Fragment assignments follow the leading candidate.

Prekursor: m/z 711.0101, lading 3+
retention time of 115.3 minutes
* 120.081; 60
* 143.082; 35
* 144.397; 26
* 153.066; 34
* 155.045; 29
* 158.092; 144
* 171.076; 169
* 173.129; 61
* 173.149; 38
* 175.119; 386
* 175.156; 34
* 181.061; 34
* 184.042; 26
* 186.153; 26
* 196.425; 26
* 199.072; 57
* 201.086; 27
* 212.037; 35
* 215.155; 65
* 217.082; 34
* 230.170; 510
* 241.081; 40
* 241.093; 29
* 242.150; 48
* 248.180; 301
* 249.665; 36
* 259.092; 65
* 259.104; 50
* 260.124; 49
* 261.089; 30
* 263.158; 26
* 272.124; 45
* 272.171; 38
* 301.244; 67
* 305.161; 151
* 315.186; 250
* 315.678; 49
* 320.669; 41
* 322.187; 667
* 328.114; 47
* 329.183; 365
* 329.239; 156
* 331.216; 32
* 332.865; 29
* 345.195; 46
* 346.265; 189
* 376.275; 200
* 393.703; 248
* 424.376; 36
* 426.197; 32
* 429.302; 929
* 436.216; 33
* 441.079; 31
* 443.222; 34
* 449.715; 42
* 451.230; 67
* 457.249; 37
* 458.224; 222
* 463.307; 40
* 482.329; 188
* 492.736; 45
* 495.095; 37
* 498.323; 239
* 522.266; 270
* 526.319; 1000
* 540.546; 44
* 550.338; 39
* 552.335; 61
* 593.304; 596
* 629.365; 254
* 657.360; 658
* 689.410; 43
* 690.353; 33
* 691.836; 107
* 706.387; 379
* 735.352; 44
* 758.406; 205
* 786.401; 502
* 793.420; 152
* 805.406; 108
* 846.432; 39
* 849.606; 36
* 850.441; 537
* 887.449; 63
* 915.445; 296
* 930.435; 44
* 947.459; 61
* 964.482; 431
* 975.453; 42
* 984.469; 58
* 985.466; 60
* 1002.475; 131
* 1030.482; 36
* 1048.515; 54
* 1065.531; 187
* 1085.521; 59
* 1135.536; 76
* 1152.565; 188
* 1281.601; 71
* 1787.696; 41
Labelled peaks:
175.12 → y1
322.19 → y2
451.23 → y3
522.27 → y4
593.30 → y5
706.39 → y6
793.42 → y7
850.44 → y8
964.48 → y9
1065.53 → y10
1152.57 → y11
1281.60 → y12
329.24 → b1
158.09 → y1-NH3
305.16 → y2-NH3
947.46 → y9-NH3
1048.52 → y10-NH3
1135.54 → y11-NH3
657.36 → b4-CH4SO
786.40 → b5-CH4SO
915.45 → b6-CH4SO
1002.48 → b7-CH4SO
301.24 → a1
241.09 → internal-NGS-H2O
259.10 → internal-NGS
272.12 → internal-AAE
329.18 → internal-GSLA
120.08 → imm. F
230.17 → intact tag
Candidate peptides:
  [TMT6plex]-VMNM[Oxidation]EESTNGSLAAEFR [55%]
  [TMT6plex]-VM[Oxidation]NMEESTNGSLAAEFR [35%]
These differ only in where the modification sits.
Observed mass: 2130.008 Da

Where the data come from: The sample comes from Homo sapiens. The sample: material: lung tissue; clinical group: never-smoker lung adenocarcinoma without EGFR or ALK alteration; extract: tryptic peptides, high-pH reversed-phase fraction, global proteome; fraction: 3. For digestion, trypsin was used. The spectra come from Q Exactive, and fragmentation was by HCD.